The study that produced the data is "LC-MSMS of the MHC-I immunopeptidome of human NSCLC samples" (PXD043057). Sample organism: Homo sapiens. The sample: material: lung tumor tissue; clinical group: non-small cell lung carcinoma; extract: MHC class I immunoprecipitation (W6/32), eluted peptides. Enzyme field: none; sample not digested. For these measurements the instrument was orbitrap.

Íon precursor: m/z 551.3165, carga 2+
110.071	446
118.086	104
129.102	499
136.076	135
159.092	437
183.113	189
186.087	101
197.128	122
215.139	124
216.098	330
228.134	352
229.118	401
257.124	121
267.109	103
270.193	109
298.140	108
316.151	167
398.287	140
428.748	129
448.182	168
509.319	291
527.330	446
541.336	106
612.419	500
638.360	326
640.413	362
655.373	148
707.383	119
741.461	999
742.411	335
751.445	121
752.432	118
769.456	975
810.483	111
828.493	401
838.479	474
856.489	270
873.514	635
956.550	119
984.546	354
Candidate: RLKELESQV
Reliability: 0.99
Elemental formula: C47H84N14O16; Theoretical neutral mass: 1100.6190 Da; Mass error: -0.5 ppm; Intensity explained: 59%; Bond coverage: 7 of 8; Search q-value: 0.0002; Neutral mass: 1100.618 Da; Order taken from the database: R1-L2
Peaks accounted for:
118.086	y1
228.134	y2-H2O
229.118	y2-NH3
270.193	b2
316.151	y3-NH3
398.287	b3
428.748	b7²⁺
509.319	b4-H2O
527.330	b4
612.419	a5
640.413	b5
741.461	a6
751.445	b6-H2O
752.432	b6-NH3
769.456	b6
828.493	a7
838.479	b7-H2O
856.489	b7
956.550	a8
984.546	b8